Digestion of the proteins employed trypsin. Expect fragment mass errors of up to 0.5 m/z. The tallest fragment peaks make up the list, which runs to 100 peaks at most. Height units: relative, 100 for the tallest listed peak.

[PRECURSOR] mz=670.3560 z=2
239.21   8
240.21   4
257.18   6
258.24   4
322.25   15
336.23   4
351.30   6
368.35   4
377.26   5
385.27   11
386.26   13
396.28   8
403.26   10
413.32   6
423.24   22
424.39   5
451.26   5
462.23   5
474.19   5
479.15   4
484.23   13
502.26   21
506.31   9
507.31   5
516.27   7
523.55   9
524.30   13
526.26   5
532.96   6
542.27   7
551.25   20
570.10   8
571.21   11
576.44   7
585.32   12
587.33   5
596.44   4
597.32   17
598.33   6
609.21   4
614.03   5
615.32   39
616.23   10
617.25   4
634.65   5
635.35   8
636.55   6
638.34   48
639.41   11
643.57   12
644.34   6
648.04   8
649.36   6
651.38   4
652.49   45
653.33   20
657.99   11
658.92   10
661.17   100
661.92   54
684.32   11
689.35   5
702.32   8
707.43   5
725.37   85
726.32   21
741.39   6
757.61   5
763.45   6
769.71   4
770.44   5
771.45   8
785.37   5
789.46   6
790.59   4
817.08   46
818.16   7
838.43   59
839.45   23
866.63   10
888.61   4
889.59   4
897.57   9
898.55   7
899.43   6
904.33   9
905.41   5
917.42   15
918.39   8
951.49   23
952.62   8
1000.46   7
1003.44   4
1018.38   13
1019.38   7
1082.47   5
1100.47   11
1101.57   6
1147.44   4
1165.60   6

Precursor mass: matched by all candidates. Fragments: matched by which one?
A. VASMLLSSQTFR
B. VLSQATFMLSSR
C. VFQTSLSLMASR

Choice A, VASMLLSSQTFR. The counts of b and y ions that match are 18 for A, 2 for B and 2 for C.

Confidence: confident
Assigned peaks: parent-H2O++ = 661.17 | y6 = 725.37 | y7 = 838.43 | y5 = 638.34 | b6 = 615.32 | y8 = 951.49 | y7 13C = 839.45 | y3 = 423.24 | y6 13C = 726.32 | b5 = 502.26 | y4 = 551.25 | b6-H2O = 597.32 | y2 = 322.25 | b9 = 917.42 | b10 = 1018.38 | b5-H2O = 484.23 | y10++ = 585.32 | y5 13C = 639.41 | b7-H2O = 684.32 | b6 13C = 616.23 | b7 = 702.32 | y8 13C = 952.62 | b8-H2O = 771.45 | b9 13C = 918.39 | b10-H2O = 1000.46 | b10 13C = 1019.38 | b8 = 789.46 | b6-H2O 13C = 598.33 | b11 = 1165.60 | y6-H2O = 707.43 | a5 = 474.19 | y9 = 1082.47 | a6 = 587.33 | y3 13C = 424.39